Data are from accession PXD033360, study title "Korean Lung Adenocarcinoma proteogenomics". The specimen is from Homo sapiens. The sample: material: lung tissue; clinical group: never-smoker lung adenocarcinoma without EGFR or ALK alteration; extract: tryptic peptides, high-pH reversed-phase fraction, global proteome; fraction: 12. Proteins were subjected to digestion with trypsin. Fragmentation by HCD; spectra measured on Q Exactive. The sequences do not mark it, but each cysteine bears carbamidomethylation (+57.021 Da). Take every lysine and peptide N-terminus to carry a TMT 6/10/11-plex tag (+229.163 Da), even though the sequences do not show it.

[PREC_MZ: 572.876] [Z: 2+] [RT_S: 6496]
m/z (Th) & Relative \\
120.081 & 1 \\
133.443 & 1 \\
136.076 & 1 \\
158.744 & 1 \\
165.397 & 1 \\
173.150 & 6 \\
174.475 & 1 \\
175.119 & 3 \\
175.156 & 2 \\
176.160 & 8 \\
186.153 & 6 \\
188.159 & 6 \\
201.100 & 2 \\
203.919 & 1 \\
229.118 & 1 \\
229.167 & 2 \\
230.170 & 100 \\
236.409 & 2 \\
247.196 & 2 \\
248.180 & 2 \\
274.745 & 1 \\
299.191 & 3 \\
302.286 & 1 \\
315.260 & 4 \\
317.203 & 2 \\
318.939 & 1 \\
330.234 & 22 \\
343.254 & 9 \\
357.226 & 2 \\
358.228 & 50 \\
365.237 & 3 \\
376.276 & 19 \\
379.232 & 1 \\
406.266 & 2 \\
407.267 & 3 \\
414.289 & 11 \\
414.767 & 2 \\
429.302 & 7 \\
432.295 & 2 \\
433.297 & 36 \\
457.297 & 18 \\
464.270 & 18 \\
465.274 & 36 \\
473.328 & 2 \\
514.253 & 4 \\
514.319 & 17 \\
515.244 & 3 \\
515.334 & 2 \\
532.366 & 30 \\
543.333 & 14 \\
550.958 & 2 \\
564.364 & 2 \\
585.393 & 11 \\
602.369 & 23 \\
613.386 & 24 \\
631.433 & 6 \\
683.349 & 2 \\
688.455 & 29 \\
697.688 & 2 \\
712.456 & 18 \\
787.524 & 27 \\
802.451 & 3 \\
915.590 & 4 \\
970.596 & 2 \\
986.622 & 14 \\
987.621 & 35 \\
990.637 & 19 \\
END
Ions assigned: y1 +K (376.276), y2 +G (433.297), y3 +V (532.366), y4 +V (631.433), y5 +G (688.455), y6 +V (787.524), b1 +Q (358.228), b2 +V (457.297), b3 +G (514.319), b4 +V (613.386), b5 +V (712.456), y3-NH3 (515.334), a1 (330.234), a2 (429.302), a4 (585.393), parent-NH3^2+ (564.364), tag ion (230.170)
Best candidate: QVGVVGK (very high)
Molecular formula: C46[13C]8H95N11[15N]2O13; Explained intensity: 60%; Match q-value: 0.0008; Source protein: Cytoplasmic aconitate hydratase (ACO1, P21399); Protein positions: 270-276